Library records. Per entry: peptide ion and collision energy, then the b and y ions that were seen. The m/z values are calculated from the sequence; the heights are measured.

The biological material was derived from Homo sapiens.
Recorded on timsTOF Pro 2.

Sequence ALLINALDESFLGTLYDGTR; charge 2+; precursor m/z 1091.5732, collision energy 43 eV
298.213 96 b3
411.297 69 b4
448.215 100 y4
596.377 57 b6
611.278 60 y5
724.362 23 y6
824.488 63 b8
825.410 49 y7
882.432 49 y8
1142.584 83 y10
1187.631 49 b11
1229.616 69 y11
1358.659 69 y12

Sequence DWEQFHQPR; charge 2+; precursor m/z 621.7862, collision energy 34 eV
272.172 71 y2
302.114 21 b2
400.230 67 y3
431.156 55 b3
537.289 96 y4
684.358 85 y5
812.416 43 y6
843.342 23 b6
941.459 100 y7

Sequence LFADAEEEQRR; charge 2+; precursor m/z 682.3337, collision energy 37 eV
332.197 76 b3
459.279 58 y3
518.261 59 b5
588.321 53 y4
647.304 47 b6
717.364 68 y5
776.346 58 b7
846.406 100 y6
905.389 42 b8
917.444 27 y7
1032.470 23 y8
1033.447 71 b9
1103.508 49 y9
1189.548 27 b10

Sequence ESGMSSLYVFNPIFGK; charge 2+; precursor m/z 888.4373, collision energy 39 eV
217.082 63 b2
274.103 18 b3
351.203 23 y3
464.287 62 y4
492.176 32 b5
561.340 49 y5
579.208 60 b6
675.382 41 y6
692.292 80 b7
822.451 100 y7
855.355 43 b8
921.519 44 y8
954.424 78 b9
1084.583 97 y9
1101.492 25 b10
1197.667 42 y10
1215.535 38 b11
1284.699 35 y11
1371.731 32 y12

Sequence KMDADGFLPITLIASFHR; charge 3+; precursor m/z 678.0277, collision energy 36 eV
439.707 75 b8^2
459.246 49 y3
488.234 62 b9^2
546.278 67 y4
561.234 34 b5
577.838 70 y10^2
595.300 96 b11^2
617.315 100 y5
730.399 91 y6
765.324 71 b7
843.484 74 y7
878.408 95 b8
944.531 83 y8
975.460 81 b9
1057.615 62 y9
1088.544 34 b10
1154.668 51 y10
1189.592 35 b11
1302.676 31 b12

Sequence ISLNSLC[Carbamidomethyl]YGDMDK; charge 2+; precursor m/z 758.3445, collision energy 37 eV
262.140 56 y2
393.180 37 y3
428.250 62 b4
508.207 38 y4
515.282 16 b5
565.229 78 y5
628.366 54 b6
728.292 29 y6
888.323 100 y7
1001.407 55 y8
1088.439 47 y9
1202.482 39 y10
1315.566 38 y11
1402.598 59 y12

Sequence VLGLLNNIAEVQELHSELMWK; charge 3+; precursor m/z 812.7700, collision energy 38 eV
270.181 33 b3
383.265 58 b4
464.233 91 y3
577.317 65 y4
610.392 51 b6
700.356 39 y11^2
724.435 45 b7
764.877 52 y12^2
793.391 56 y6
800.395 81 y13^2
913.959 51 y15^2
930.497 59 b17^2
970.980 100 y16^2
987.039 45 b18^2
1027.522 37 y17^2
1043.534 50 y8
1084.064 48 y18^2
1112.575 72 y19^2
1399.704 79 y11
1528.746 9 y12
1599.784 80 y13

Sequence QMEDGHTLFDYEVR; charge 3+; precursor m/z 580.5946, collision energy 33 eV
274.187 84 y2
341.164 29 y5^2
403.230 58 y3
566.293 68 y4
676.318 98 y11^2
681.320 39 y5
740.839 80 y12^2
799.304 64 b7
806.359 55 y13^2
828.389 100 y6
912.388 47 b8
941.473 68 y7
1042.520 12 y8